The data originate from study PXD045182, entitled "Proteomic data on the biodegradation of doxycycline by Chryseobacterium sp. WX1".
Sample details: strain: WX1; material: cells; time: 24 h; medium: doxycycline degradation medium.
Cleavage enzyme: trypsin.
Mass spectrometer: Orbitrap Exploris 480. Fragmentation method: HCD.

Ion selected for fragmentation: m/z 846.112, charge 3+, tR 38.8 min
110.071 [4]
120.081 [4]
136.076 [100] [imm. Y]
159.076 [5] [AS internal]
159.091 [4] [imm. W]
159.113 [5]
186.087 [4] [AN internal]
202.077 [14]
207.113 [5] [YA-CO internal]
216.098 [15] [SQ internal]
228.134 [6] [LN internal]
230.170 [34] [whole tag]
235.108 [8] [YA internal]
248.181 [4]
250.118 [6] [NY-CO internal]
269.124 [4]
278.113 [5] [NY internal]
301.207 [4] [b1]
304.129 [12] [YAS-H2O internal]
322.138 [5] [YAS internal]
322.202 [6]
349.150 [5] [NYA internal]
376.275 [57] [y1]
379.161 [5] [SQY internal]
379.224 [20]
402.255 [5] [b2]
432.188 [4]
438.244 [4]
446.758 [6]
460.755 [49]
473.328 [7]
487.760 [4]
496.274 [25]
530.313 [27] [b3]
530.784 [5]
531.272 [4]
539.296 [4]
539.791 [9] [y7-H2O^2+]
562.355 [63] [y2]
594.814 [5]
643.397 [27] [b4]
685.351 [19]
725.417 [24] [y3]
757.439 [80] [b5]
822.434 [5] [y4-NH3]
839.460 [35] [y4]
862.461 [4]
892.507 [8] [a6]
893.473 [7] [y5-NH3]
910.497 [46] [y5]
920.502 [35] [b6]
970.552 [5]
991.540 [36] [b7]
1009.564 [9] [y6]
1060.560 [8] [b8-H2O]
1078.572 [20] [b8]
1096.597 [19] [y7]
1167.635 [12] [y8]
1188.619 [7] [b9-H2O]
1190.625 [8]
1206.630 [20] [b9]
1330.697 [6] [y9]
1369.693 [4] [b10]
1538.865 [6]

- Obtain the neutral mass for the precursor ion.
  2535.314 Da, calculated as (m/z − 1.00728) × 3.

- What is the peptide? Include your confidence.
  [+229.1629]-ATQLNYASQYASVANYWK[+229.1629] [99%]

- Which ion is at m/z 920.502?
  m/z: 920.502 | Ion: b6 | Description: the first 6 residues (ATQLNY), charge 1+

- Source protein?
  Dipeptidyl-peptidase (AOB46_08840, A0A0N0IWX9, Chryseobacterium indologenes), residues 312 to 329; number of other genes with the same peptide: 2.

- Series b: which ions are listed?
  b1, b2, b3, b4, b5, b6, b7, b8, b9 and b10.

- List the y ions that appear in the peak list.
  y1, y2, y3, y4, y5, y6, y7, y8 and y9.